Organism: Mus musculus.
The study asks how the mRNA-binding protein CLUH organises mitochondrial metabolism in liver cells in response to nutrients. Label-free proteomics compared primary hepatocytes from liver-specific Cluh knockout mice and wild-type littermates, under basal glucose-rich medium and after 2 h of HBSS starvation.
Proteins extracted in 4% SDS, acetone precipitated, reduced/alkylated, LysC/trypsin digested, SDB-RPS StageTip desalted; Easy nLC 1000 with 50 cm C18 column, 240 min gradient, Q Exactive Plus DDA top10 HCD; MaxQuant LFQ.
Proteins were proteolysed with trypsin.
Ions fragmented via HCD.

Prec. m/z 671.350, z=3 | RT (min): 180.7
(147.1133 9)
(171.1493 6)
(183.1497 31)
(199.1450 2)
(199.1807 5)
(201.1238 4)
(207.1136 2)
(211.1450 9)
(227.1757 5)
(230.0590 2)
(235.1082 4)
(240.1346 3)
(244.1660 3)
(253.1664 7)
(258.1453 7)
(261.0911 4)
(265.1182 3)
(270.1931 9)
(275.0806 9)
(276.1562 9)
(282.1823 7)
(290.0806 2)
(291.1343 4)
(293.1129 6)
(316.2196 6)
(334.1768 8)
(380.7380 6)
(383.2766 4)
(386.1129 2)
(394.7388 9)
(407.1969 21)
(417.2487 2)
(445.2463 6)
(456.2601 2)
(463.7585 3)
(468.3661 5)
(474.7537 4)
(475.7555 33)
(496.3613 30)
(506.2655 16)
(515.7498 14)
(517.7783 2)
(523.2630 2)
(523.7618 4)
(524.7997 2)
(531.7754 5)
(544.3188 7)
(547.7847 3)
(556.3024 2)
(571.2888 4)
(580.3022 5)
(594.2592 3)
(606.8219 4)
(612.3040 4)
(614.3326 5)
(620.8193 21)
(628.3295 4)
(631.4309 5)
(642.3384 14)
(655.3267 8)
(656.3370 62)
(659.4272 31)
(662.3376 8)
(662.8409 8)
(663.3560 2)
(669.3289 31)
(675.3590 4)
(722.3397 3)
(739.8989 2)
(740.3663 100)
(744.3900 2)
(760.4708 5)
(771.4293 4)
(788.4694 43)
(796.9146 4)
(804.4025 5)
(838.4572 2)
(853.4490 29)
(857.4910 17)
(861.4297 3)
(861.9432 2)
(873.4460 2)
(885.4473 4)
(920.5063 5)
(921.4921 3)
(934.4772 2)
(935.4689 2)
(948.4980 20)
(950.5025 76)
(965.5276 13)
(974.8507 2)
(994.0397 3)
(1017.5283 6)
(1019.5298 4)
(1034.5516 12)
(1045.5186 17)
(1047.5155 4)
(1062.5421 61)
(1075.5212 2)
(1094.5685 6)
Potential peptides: {"LRLLYEC[Carbamidomethyl]NPIAYVMEK": "99%"}
Formula: C91H146N22O25S2
Monoisotopic mass: 2011.0271 Da
Share of listed intensity explained: 70%
Backbone bonds with an ion: 14 of 15
Precursor neutral mass: 2011.028 Da
Residues the ladder does not order: L1-R2
Fragment assignments: [(147.1133, "y1"), (183.1497, "internal-PI-CO"), (199.1807, "internal-LL-CO"), (207.1136, "internal-AY-CO"), (211.1450, "internal-PI"), (227.1757, "internal-LL"), (235.1082, "internal-AY"), (253.1664, "b2-NH3"), (258.1453, "y2-H2O"), (261.0911, "internal-ME"), (265.1182, "internal-YE-CO"), (270.1931, "b2"), (275.0806, "internal-C[Carbamidomethyl]N"), (276.1562, "y2"), (282.1823, "internal-PIA"), (290.0806, "internal-EC[Carbamidomethyl]"), (293.1129, "internal-YE"), (334.1768, "internal-AYV"), (383.2766, "b3"), (394.7388, "b6 2+"), (407.1969, "y3"), (445.2463, "internal-PIAY"), (468.3661, "a4"), (474.7537, "b7 2+"), (475.7555, "y8 2+"), (496.3613, "b4"), (506.2655, "y4"), (523.2630, "b8-NH3 2+"), (531.7754, "b8 2+"), (580.3022, "b9 2+"), (628.3295, "b10-NH3 2+"), (631.4309, "a5"), (659.4272, "b5"), (663.3560, "b11-H2O 2+"), (669.3289, "y5"), (675.3590, "internal-PIAYVM"), (740.3663, "y6"), (760.4708, "a6"), (788.4694, "b6"), (853.4490, "y7"), (920.5063, "a7"), (948.4980, "b7"), (950.5025, "y8"), (1034.5516, "a8"), (1045.5186, "b8-NH3"), (1047.5155, "y9-NH3"), (1062.5421, "b8")]